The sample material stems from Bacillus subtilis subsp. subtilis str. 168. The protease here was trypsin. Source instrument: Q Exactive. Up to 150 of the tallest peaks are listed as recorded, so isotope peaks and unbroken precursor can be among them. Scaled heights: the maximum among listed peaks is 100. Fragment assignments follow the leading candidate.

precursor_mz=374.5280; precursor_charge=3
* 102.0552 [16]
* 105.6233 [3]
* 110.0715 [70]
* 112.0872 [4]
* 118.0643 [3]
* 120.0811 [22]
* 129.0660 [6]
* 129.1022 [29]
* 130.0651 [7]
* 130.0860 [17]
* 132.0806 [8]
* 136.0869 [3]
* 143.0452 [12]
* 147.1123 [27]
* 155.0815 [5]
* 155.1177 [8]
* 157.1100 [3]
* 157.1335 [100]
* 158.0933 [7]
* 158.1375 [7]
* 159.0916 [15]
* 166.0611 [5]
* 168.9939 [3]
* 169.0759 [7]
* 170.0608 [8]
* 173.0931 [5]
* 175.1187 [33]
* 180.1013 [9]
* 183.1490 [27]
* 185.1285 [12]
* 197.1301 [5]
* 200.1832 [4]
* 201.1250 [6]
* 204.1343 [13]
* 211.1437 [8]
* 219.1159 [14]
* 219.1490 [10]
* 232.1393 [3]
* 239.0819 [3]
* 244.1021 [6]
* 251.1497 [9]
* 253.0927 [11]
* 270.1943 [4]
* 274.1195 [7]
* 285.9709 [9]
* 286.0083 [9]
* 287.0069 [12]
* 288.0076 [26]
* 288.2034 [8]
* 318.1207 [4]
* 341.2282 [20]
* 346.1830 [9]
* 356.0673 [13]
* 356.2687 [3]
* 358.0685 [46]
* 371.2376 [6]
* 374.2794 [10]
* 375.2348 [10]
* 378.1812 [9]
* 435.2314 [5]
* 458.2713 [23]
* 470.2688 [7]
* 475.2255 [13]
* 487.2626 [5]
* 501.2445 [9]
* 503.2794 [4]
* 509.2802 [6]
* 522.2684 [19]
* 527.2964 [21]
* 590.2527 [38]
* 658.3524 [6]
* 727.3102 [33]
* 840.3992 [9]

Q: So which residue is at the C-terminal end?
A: R = arginine.

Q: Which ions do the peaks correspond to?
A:
y1 +R	175.1187
y2 +G	232.1393
y3 +N	346.1830
y4 +E	475.2255
y5 +D	590.2527
y6 +H	727.3102
y7 +L	840.3992
b2 +AI	185.1285
y1-H2O	157.1100
y1-NH3	158.0933
a2	157.1335
imm. E	102.0552
imm. H	110.0715
imm. R-NH3	112.0872
a2 isotope	158.1375

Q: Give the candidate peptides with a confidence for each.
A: AIPLHDENGR
Est. probability: 99%
Not ruled out: none found

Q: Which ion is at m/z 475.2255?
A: The signal at m/z 475.2255 corresponds to y4, namely the last 4 residues (ENGR), charge 1+.